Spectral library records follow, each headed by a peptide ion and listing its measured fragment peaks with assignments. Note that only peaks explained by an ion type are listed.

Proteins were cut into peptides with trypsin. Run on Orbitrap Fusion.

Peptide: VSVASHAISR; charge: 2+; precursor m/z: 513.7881
741.399 / 999 = y7
670.362 / 639 = y6
446.271 / 447 = y4
159.113 / 435 = a2
583.330 / 399 = y5
187.108 / 350 = b2
840.468 / 302 = y8
927.500 / 298 = y9
292.169 / 286 = y5++
268.165 / 234 = b3-H2O
371.203 / 212 = y7++
464.254 / 182 = y9++
335.684 / 179 = y6++
175.119 / 167 = y1
296.135 / 149 = ASH internal
375.234 / 136 = y3
262.151 / 94 = y2
367.172 / 91 = ASHA internal
420.737 / 86 = y8++
258.144 / 82 = SVA internal
225.098 / 78 = SH internal
723.387 / 58 = y7-H2O
169.097 / 51 = b2-H2O
245.123 / 48 = y2-NH3
209.103 / 48 = HA internal
278.124 / 42 = ASH-H2O internal
724.375 / 41 = y7-NH3
143.118 / 40 = VA-CO internal
409.219 / 39 = SHAI internal
362.198 / 38 = y7-H2O++
171.113 / 37 = VA internal
286.176 / 36 = b3
322.188 / 33 = HAI internal
653.340 / 33 = y6-NH3
566.304 / 30 = y5-NH3
909.487 / 29 = y9-H2O
411.732 / 28 = y8-H2O++
158.092 / 28 = y1-NH3
455.248 / 24 = y9-H2O++
159.076 / 21 = AS internal
428.263 / 15 = y4-H2O
How sure: firm

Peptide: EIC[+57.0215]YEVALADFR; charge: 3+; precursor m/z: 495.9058
322.187 / 999 = y2
508.251 / 418 = y4
621.335 / 348 = y5
692.373 / 290 = y6
385.154 / 263 = b3-H2O
453.144 / 218 = C[+57.0215]YE internal
437.214 / 159 = y3
157.133 / 109 = AL-CO internal
133.043 / 106 = imm. C(cam)
293.113 / 101 = YE internal
305.160 / 98 = y2-NH3
296.106 / 92 = C[+57.0215]Y-CO internal
403.164 / 91 = b3
324.101 / 90 = C[+57.0215]Y internal
175.119 / 87 = y1
695.271 / 79 = b5
548.217 / 75 = b4-H2O
215.139 / 74 = a2
136.076 / 73 = imm. Y
677.260 / 69 = b5-H2O
791.441 / 63 = y7
185.128 / 51 = AL internal
566.228 / 50 = b4
552.212 / 41 = C[+57.0215]YEV internal
794.338 / 40 = b6
920.486 / 37 = y8
120.081 / 34 = imm. F
300.154 / 30 = EVA internal
392.183 / 29 = YEV internal
158.092 / 24 = y1-NH3
667.278 / 22 = a5
225.123 / 20 = b2-H2O
420.188 / 19 = y3-NH3
538.233 / 19 = a4
265.118 / 19 = YE-CO internal
491.225 / 18 = y4-NH3
311.171 / 16 = y5++
776.326 / 16 = b6-H2O
274.122 / 15 = IC[+57.0215] internal
865.376 / 14 = b7
171.112 / 14 = VA internal
How sure: firm

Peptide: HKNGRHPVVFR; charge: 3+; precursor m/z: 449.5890
605.351 / 999 = y10++
541.304 / 767 = y9++
617.376 / 677 = y5
175.119 / 400 = y1
754.436 / 295 = y6
532.790 / 295 = y9-NH3++
421.255 / 235 = y3
120.081 / 204 = imm. F
596.835 / 144 = y10-NH3++
169.133 / 142 = PV-CO internal
520.323 / 134 = y4
305.160 / 122 = y2-NH3
266.160 / 121 = b2
484.283 / 121 = y8++
593.327 / 116 = b5
197.128 / 116 = PV internal
297.166 / 112 = b5++
443.915 / 111 = p-NH3+++
309.192 / 107 = y5++
365.696 / 102 = b6++
248.150 / 102 = b2-H2O
463.757 / 82 = b8++
465.232 / 82 = NGRH internal
158.092 / 72 = y1-NH3
404.230 / 71 = y3-NH3
730.382 / 67 = b6
576.298 / 61 = b5-NH3
296.196 / 57 = PVV internal
600.351 / 56 = y5-NH3
456.267 / 56 = KNGR internal
328.172 / 56 = NGR internal
322.188 / 49 = y2
How sure: firm

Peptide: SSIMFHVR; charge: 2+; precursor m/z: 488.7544
689.354 / 999 = y5
558.314 / 698 = y4
175.119 / 273 = y1
270.145 / 258 = b3-H2O
411.246 / 239 = y3
802.442 / 198 = y6
416.175 / 158 = MFH internal
147.076 / 142 = a2
175.071 / 129 = b2
345.181 / 91 = y5++
274.187 / 90 = y2
120.080 / 83 = imm. F
288.155 / 82 = b3
285.134 / 79 = FH internal
672.329 / 75 = y5-NH3
394.219 / 67 = y3-NH3
384.204 / 64 = FHV internal
237.134 / 47 = HV internal
889.474 / 44 = y7
279.661 / 42 = y4++
157.060 / 34 = b2-H2O
541.288 / 28 = y4-NH3
158.092 / 27 = y1-NH3
How sure: firm